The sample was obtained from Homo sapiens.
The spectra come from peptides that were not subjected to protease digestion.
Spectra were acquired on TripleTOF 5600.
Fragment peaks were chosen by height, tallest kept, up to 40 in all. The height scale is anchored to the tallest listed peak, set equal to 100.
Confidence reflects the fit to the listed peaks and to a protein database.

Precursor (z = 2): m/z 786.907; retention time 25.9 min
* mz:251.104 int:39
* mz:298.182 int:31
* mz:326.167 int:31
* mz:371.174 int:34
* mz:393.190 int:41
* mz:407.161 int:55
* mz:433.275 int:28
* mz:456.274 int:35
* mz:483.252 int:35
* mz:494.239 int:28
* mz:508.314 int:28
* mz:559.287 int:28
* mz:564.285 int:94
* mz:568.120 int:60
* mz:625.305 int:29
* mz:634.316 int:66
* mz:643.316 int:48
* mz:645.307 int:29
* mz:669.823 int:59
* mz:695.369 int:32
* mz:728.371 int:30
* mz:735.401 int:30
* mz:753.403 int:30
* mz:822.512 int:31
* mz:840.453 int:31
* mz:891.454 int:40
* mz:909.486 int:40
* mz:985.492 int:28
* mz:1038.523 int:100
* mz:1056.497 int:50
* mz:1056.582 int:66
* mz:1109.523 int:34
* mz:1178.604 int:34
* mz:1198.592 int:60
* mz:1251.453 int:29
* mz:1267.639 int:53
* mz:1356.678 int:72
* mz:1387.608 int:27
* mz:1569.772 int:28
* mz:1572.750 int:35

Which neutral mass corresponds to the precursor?
1571.799 Da; that is (m/z − 1.00728) times 2.

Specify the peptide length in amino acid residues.
Residues: 17.

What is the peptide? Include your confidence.
VPTPISSASSEAASAVV (high)

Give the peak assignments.
  298.18 b3
  508.31 b5
  735.40 b8-H2O
  753.40 b8
  840.45 b9
  891.45 y10
  909.49 b10-H2O
  1038.52 b11-H2O
  1178.60 y13
  1198.59 b13
  1267.64 b14-H2O
  1356.68 b15